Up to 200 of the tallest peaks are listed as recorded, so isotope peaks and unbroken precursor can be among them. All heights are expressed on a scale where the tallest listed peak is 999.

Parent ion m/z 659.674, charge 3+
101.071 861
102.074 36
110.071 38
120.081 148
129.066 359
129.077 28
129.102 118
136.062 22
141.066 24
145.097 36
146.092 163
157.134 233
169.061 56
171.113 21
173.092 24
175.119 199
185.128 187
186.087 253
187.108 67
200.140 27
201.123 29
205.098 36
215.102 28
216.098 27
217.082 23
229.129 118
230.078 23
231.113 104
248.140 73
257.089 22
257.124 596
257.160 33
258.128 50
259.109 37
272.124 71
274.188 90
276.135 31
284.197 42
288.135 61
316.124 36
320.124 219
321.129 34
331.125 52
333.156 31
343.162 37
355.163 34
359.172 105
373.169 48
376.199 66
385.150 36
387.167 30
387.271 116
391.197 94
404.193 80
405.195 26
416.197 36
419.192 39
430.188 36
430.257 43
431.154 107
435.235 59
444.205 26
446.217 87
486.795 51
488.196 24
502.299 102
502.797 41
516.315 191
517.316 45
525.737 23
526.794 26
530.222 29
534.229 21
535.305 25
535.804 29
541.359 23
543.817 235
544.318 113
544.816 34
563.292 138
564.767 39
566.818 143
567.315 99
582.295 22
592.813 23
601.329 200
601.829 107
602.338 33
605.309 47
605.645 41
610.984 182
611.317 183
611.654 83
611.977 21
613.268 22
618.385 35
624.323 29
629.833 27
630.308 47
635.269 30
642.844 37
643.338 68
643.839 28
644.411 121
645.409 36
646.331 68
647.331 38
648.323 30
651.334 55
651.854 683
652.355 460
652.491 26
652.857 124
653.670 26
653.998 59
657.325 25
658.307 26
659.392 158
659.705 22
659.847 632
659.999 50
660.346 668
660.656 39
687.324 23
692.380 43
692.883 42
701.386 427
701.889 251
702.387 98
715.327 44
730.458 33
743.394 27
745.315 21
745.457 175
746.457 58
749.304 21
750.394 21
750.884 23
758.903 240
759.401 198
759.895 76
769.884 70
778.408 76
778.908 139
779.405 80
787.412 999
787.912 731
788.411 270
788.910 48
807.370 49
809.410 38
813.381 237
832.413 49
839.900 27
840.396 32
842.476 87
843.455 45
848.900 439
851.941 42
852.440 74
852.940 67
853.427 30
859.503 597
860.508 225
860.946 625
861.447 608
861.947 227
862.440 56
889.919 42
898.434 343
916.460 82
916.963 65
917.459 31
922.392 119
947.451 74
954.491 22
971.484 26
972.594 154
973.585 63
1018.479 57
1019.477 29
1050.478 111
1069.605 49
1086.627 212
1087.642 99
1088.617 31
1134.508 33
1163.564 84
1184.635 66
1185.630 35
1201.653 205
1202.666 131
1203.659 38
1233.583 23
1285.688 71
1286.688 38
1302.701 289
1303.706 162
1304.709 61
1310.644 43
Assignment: AGQFGDVTDNINTKEIVR (99%)
Modified residues: none; Molecular formula: C84H137N25O30; Matched intensity: 64%; Cleavages seen: 16 of 17; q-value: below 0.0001; From protein: 2-isopropylmalate synthase (leuA, B2ULC1); Location: 253-270; Organism: Akkermansia muciniphila; Observed mass: 1976.000 Da; Residues the ladder does not order: A1-G2
Ions assigned: 101.071 a2, 102.074 a2 isotope, 120.081 immonium F, 129.066 b2, 175.119 y1, 186.087 GQ internal, 187.108 DV-CO internal, 201.123 VT internal, 205.098 FG internal, 215.102 DV internal, 216.098 NT internal, 217.082 TD internal, 229.129 a3, 230.078 DN internal, 248.140 QF-CO internal, 257.124 b3, 257.160 y2-NH3, 258.128 b3 isotope, 272.124 GDV internal, 274.188 y2, 276.135 QF internal, 320.124 FGD internal, 321.129 FGD internal isotope, 331.125 TDN internal, 333.156 GQF internal, 343.162 DNI internal, 373.169 GDVT internal, 376.199 a4, 387.167 b4-NH3, 387.271 y3, 404.193 b4, 405.195 b4 isotope, 419.192 FGDV internal, 430.257 y7++, 444.205 TDNI internal, 486.795 y8++, 516.315 y4, 517.316 y4 isotope, 535.305 y9-NH3++, 535.804 y9-NH3++ isotope, 543.817 y9++, 544.318 y9++ isotope, 544.816 y9++ 2nd isotope, 592.813 y10-NH3++, 601.329 y10++, 601.829 y10++ isotope, 642.844 y11-H2O++, 643.338 y11-NH3++, 643.839 y11-NH3++ isotope, 644.411 y5, 645.409 y5 isotope, 651.854 y11++, 652.355 y11++ isotope, 652.857 y11++ 2nd isotope, 653.670 prec-H2O+++, 653.998 prec-NH3+++, 692.380 y12-H2O++, 692.883 y12-H2O++ isotope, 701.386 y12++, 701.889 y12++ isotope, 702.387 y12++ 2nd isotope, 745.457 y6, 746.457 y6 isotope, 750.394 y13-NH3++, 758.903 y13++, 759.401 y13++ isotope, 778.408 y14-H2O++, 778.908 y14-H2O++ isotope, 779.405 y14-H2O++ 2nd isotope, 787.412 y14++, 787.912 y14++ isotope, 788.411 y14++ 2nd isotope, 788.910 y14++ 3rd isotope, 842.476 y7-NH3, 851.941 y15-H2O++, 852.440 y15-NH3++, 852.940 y15-NH3++ isotope, 859.503 y7, 860.508 y7 isotope, 860.946 y15++, 861.447 y15++ isotope, 861.947 y15++ 2nd isotope, 916.460 y16-NH3++, 916.963 y16-NH3++ isotope, 917.459 y16-NH3++ 2nd isotope, 1069.605 y9-NH3, 1086.627 y9, 1184.635 y10-NH3, 1185.630 y10-NH3 isotope, 1201.653 y10, 1202.666 y10 isotope, 1203.659 y10 2nd isotope, 1302.701 y11, 1303.706 y11 isotope, 1304.709 y11 2nd isotope

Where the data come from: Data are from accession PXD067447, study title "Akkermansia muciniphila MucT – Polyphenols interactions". Sample source (organism): Akkermansia muciniphila ATCC BAA-835. Sample details: strain: MucT (ATCC BAA-835); material: cells; medium: basal medium; treatment: vehicle control; time: 21 h. Enzyme used for proteolysis: trypsin. Acquisition: HCD on Orbitrap Exploris 480.